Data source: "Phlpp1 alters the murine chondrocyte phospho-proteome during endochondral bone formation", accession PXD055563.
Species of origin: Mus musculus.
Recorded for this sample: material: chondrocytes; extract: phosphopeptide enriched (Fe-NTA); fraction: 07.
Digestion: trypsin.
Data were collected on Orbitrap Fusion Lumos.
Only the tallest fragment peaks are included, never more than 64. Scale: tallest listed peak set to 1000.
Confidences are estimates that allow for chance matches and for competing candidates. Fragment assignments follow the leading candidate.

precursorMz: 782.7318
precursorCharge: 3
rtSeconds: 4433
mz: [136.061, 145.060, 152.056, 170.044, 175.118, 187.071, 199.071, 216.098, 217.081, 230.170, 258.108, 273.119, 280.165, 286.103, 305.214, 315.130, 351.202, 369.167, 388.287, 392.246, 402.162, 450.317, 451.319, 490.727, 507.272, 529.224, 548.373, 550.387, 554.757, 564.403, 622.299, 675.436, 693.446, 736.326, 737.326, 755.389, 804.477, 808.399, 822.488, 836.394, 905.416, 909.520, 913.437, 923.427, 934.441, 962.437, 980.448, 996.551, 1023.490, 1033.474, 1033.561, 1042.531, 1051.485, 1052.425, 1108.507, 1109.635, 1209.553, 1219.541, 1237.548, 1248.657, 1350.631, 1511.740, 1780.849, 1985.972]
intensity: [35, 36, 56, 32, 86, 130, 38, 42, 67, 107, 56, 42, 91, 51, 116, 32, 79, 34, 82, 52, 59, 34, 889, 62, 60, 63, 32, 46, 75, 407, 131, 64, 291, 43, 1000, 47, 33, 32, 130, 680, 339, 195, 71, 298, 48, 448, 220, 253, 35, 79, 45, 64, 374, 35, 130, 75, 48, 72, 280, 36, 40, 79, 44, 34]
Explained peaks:
145.06,internal-SG
187.07,internal-GE
199.07,internal-SE-H2O
216.10,internal-SGA
217.08,internal-SE
258.11,internal-AGE
273.12,internal-SGAG
305.21,whole tag
315.13,internal-GAGE
392.25,b(1)
451.32,y(1)
507.27,b(2)
564.40,y(2)
622.30,b(3)
675.44,y(3)-H2O
693.45,y(3)
737.33,b(4)
804.48,y(4)-H2O
808.40,a(5)
822.49,y(4)
836.39,b(5)
905.42,b(6)-H2O
909.52,y(5)
923.43,b(6)
962.44,b(7)-H2O
980.45,b(7)
996.55,y(6)
1023.49,a(8)
1033.47,b(8)-H2O
1051.49,b(8)
1108.51,b(9)
1109.64,y(7)
1209.55,a(10)
1219.54,b(10)-H2O
1237.55,b(10)
1350.63,b(11)
Peptide: (tmtpro)-SDDDVSGAGELSSEELK(tmtpro), very high
Calculated mass: 2345.1731 Da | Matched intensity: 82% | Protein's organism: Mus musculus